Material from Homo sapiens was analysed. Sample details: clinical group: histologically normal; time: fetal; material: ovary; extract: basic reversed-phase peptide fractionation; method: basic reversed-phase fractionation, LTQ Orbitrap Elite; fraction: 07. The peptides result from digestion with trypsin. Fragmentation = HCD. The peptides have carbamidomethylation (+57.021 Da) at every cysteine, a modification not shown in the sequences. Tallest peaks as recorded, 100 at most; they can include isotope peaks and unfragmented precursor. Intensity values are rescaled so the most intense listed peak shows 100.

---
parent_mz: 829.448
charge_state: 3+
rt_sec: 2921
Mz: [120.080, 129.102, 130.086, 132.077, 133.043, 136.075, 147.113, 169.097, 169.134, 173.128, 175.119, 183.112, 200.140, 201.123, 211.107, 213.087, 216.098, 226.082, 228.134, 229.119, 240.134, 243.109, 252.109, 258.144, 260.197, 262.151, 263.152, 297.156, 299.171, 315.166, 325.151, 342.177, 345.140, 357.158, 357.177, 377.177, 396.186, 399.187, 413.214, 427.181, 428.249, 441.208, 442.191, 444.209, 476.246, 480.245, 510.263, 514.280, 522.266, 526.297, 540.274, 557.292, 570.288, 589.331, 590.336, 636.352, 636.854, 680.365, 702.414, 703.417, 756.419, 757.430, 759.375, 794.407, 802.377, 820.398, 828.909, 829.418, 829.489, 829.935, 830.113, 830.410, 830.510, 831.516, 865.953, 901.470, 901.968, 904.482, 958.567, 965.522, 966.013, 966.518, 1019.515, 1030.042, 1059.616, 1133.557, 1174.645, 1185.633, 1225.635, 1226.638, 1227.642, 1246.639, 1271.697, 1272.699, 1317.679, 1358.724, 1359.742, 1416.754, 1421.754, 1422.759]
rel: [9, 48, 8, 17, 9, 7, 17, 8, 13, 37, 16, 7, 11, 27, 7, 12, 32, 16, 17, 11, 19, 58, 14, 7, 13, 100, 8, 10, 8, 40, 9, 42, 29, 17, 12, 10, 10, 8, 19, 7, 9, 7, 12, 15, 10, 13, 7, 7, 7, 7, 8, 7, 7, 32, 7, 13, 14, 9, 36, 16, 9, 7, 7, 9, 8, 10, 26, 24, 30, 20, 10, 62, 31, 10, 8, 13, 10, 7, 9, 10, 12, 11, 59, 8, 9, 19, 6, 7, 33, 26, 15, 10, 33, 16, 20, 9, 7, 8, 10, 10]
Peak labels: 262.151 -> y2 | 315.166 -> b3 | 173.128 -> a2 | 702.414 -> y6 | 1271.697 -> y11 | 589.331 -> y5 | 345.140 -> int DTQ | 201.123 -> b2 | 228.134 -> int AGV | 703.417 -> y6 iso1 | 1272.699 -> y11 iso1 | 175.119 -> y1 | 636.854 -> y11^2 iso1 | 636.352 -> y11^2 | 901.470 -> y17^2 | 442.191 -> int PDTQ | 357.177 -> int NLE | 476.246 -> y4 | 297.156 -> b3-18 | 901.968 -> y17^2 iso1 | 965.522 -> y18^2 | 820.398 -> b16-17^2 | 377.177 -> y3 | 1358.724 -> y12 | 1059.616 -> y9 | 428.249 -> b4 | 958.567 -> y8 | 756.419 -> b7 | 1030.042 -> y19^2 | 263.152 -> y2 iso1 | 865.953 -> y16^2 | 557.292 -> b5 | 183.112 -> b2-18 | 570.288 -> int PDTQK | 514.280 -> b10^2 | 590.336 -> y5 iso1 | 1174.645 -> y10
Peptide: SLNLEKAGVDTSPDTQKILVDSR
How sure: 0.90
Explained intensity: 38%
Backbone bonds with an ion: 18 of 22
From protein: Thioredoxin reductase 2, mitochondrial (TXNRD2, Q9NNW7)
Location: 324-346
Precursor neutral mass: 2485.322 Da
Order not shown by the fragments: S1-L2, G8-D10, Q16-K17